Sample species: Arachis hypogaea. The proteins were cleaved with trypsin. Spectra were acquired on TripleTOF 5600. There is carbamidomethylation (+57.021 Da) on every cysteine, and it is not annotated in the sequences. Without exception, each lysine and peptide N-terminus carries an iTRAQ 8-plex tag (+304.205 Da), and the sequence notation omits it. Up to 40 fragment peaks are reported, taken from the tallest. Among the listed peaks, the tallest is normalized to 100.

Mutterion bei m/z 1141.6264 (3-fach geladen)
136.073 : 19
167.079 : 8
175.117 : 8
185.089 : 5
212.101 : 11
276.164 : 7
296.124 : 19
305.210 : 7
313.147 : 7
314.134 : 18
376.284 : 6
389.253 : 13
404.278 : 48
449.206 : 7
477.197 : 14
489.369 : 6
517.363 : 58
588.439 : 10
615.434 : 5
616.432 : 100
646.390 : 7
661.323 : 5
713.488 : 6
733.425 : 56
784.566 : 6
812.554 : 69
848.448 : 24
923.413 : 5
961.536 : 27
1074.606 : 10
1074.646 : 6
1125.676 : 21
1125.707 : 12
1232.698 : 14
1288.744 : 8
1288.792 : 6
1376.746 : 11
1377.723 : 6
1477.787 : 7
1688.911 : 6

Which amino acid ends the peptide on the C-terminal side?
Arginine, R.

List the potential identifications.
VLVPVPSEYLAFDPNTGSGTIIDSGTVITR [firm, 99%]

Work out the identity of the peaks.
136.073: imm. Y, 175.117: y1, 212.101: int. PN, 276.164: y2, 296.124: int. PSE-H2O, 314.134: int. PSE, 376.284: a1, 389.253: y3, 404.278: b1, 477.197: int. PSEY, 489.369: a2, 517.363: b2, 588.439: a3, 616.432: b3, 646.390: y6, 661.323: int. PSEYLA, 713.488: b4, 733.425: y7, 784.566: a5, 812.554: b5, 848.448: y8, 961.536: y9, 1074.606: y10, 1125.676: b8, 1232.698: y12, 1288.744: b9, 1376.746: y14, 1477.787: y15, 1688.911: y17

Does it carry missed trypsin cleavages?
No, none.

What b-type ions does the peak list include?
b1, b2, b3, b4, b5, b8 and b9.

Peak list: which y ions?
y1, y2, y3, y6, y7, y8, y9, y10, y12, y14, y15 and y17.

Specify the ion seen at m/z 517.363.
For m/z 517.363, the assignment is b2: the first 2 residues (VL), charge 1+.